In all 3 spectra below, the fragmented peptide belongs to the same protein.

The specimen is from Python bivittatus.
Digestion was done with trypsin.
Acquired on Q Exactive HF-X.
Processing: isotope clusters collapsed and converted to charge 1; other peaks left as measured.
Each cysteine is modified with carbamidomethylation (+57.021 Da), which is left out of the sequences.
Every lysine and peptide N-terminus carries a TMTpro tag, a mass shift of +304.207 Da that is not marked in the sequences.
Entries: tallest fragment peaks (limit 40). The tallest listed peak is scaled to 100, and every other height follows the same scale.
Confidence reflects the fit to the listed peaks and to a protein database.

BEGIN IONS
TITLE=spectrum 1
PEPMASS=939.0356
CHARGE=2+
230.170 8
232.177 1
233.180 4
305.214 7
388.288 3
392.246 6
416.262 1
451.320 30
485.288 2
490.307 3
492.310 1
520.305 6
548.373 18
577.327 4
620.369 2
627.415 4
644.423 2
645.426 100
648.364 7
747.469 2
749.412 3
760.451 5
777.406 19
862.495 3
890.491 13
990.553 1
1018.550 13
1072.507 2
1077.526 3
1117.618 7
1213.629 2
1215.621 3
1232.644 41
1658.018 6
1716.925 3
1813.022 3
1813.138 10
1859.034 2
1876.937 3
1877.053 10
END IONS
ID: SQGAEIQVDPPK, 99%
Ion assignments:
305.21 → tag ion
392.25 → b1
451.32 → y1
485.29 → y6-H2O²⁺
492.31 → a2
520.31 → b2
548.37 → y2
577.33 → b3
620.37 → a4
627.42 → y3-H2O
645.43 → y3
648.36 → b4
749.41 → a5
760.45 → y4
777.41 → b5
862.50 → a6
890.49 → b6
990.55 → a7
1018.55 → b7
1117.62 → b8
1215.62 → b9-NH3
1232.64 → b9
1877.05 → p

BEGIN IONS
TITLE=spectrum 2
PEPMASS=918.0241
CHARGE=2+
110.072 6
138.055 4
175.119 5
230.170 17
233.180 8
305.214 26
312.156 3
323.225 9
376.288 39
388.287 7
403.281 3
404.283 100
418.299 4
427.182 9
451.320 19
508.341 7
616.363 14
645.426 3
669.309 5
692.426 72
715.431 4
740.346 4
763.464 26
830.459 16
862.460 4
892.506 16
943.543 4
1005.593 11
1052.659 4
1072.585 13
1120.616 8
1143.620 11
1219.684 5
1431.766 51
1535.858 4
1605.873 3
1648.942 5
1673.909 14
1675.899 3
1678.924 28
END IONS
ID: VPDVDIEAPSGK, 99%
Ion assignments:
305.21 → tag ion
312.16 → int PDV
376.29 → a1
404.28 → b1
427.18 → int PDVD
451.32 → y1
508.34 → y2
616.36 → b3
669.31 → int PDVDIE
692.43 → y4
715.43 → b4
763.46 → y5
830.46 → b5
892.51 → y6
943.54 → b6
1005.59 → y7
1072.59 → b7
1120.62 → y8
1143.62 → b8
1219.68 → y9
1431.77 → y11

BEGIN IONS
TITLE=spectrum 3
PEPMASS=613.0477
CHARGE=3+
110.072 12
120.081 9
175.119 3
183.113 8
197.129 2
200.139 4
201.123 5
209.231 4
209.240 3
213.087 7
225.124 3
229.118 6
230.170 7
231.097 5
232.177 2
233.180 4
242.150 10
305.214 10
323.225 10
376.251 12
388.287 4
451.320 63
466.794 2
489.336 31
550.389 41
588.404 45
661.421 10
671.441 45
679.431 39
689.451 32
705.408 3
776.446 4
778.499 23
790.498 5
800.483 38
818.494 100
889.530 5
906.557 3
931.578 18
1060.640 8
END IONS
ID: ALVTELQVEVK, 99%
Ion assignments:
183.11 → int VT-H2O
201.12 → int VT
213.09 → int TE-H2O
229.12 → int VE
231.10 → int TE
242.15 → int LQ
305.21 → tag ion
376.25 → b1
451.32 → y1
489.34 → b2
550.39 → y2
588.40 → b3
661.42 → y3-H2O
671.44 → b4-H2O
679.43 → y3
689.45 → b4
778.50 → y4
790.50 → a5
800.48 → b5-H2O
818.49 → b5
889.53 → y5-NH3
906.56 → y5
931.58 → b6

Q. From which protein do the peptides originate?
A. Protein AHNAK2 isoform X1 (AHNAK2, A0A9F5IB33).